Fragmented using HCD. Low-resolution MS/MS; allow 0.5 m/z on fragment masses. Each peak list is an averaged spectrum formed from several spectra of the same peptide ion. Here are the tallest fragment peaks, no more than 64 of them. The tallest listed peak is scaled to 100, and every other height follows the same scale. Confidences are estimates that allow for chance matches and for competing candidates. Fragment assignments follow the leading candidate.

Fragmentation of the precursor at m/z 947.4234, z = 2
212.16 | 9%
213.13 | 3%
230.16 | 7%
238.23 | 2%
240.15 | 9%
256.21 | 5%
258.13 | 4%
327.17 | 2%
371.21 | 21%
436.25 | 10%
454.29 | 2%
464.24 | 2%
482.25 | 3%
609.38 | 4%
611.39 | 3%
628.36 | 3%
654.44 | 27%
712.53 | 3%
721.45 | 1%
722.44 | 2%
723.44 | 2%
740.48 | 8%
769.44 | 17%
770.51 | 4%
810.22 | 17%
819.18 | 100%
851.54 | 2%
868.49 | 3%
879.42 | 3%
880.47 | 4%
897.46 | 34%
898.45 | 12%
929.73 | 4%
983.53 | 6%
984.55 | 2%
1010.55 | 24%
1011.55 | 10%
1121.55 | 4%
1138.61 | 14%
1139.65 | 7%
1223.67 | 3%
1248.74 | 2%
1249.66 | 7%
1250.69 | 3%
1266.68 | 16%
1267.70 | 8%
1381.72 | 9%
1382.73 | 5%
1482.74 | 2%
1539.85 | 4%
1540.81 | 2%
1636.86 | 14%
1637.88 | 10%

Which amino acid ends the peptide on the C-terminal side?
Arginine [R].

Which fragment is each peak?
230.16: a2, 240.15: b2-H2O, 258.13: b2, 327.17: a3, 436.25: y3, 611.39: b6-NH3, 628.36: b6, 654.44: y5, 769.44: y6, 810.22: y14-H2O^2, 819.18: y14^2, 879.42: y7-H2O, 880.47: y7-NH3, 897.46: y7, 898.45: y7 iso1, 1010.55: y8, 1011.55: y8 iso1, 1121.55: y9-NH3, 1138.61: y9, 1139.65: y9 iso1, 1223.67: b11-NH3, 1248.74: y10-H2O, 1249.66: y10-NH3, 1250.69: y10-NH3 iso1, 1266.68: y10, 1267.70: y10 iso1, 1381.72: y11, 1382.73: y11 iso1, 1482.74: y12, 1539.85: y13, 1540.81: y13 iso1, 1636.86: y14, 1637.88: y14 iso1

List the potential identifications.
QEPGTDQQIQDFAC[+57.0215]TR
How sure: secure, 99%
Other possibilities: none